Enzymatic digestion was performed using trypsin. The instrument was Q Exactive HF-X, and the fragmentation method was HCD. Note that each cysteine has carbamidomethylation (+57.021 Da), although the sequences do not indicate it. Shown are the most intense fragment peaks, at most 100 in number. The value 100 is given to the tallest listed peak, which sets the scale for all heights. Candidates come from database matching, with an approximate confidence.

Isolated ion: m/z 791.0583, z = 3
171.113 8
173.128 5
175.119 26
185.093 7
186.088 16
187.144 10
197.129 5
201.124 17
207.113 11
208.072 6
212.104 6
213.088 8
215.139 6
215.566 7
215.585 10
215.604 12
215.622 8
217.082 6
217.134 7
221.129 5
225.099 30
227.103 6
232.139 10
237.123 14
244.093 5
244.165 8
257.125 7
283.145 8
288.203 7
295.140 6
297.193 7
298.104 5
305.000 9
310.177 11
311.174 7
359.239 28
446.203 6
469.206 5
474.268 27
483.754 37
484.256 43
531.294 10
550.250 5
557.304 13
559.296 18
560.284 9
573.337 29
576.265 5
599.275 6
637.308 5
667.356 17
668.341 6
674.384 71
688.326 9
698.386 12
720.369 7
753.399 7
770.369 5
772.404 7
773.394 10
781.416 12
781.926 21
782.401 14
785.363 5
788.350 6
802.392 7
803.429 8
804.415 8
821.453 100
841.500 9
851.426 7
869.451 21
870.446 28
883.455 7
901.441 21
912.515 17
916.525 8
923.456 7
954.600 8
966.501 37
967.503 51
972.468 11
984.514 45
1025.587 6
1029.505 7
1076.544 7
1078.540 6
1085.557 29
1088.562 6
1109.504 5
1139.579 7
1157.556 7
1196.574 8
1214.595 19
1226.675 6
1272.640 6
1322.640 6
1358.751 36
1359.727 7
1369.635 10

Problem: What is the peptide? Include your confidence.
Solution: {"AYGPGLEGGVAGQETYFTVDALR": 0.99}

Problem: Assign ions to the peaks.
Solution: {"y7": 821.453, "y6": 674.384, "y8-NH3": 967.503, "y8": 984.514, "y8-H2O++ isotope": 484.256, "y8-H2O++": 483.754, "y8-H2O": 966.501, "y5": 573.337, "y9": 1085.557, "y3": 359.239, "y4": 474.268, "y1": 175.119, "b10": 901.441, "y10": 1214.595, "b6": 559.296, "int. TV": 201.124, "int. GQ": 186.088, "b11": 972.468, "a2": 207.113, "b15-H2O": 1369.635, "a6": 531.294, "b7": 688.326, "y7-H2O": 803.429, "int. GL": 171.113, "y7-NH3": 804.415, "int. AGQ": 257.125, "b13": 1157.556, "b12": 1029.505, "y2": 288.203, "b5": 446.203, "int. GPG": 212.104, "int. EGG": 244.093, "int. TV-CO": 173.128}